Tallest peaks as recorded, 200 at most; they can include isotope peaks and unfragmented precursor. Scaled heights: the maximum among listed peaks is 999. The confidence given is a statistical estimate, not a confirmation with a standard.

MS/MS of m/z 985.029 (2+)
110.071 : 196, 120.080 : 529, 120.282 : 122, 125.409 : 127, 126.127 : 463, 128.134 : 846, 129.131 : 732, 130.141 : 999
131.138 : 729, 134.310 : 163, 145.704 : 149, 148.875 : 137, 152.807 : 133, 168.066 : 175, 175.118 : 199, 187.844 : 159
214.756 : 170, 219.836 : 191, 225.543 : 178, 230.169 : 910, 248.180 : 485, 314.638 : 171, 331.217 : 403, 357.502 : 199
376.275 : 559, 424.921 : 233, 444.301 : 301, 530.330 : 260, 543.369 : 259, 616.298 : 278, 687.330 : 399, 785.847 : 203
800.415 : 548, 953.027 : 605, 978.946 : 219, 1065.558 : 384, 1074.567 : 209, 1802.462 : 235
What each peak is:
130.141 tag reporter
230.169 intact tag
128.134 tag reporter
129.131 tag reporter
131.138 tag reporter
953.027 precursor-CH4SO 2+
126.127 tag reporter
331.217 b1
1065.558 y9
444.301 b2
530.330 y4
543.369 b3
175.118 y1
First choice: [TMT6plex]-TIVVM[Oxidation]DSYGIDLLER
How sure: highly likely
Chemical formula: C84[13C]4H146N19[15N]O28S
Bonds covered: 6 of 14
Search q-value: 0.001
Source protein: Long-chain-fatty-acid--CoA ligase (ACSL1, A0ABI7X0R7)
Residues: 223-237
Protein's organism: Felis catus

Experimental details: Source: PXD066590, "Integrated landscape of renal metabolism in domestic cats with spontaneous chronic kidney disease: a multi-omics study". The material is from Felis catus. Experimental condition: material: kidney cortex. Digested with trypsin. MS/MS acquired on Orbitrap Fusion Lumos.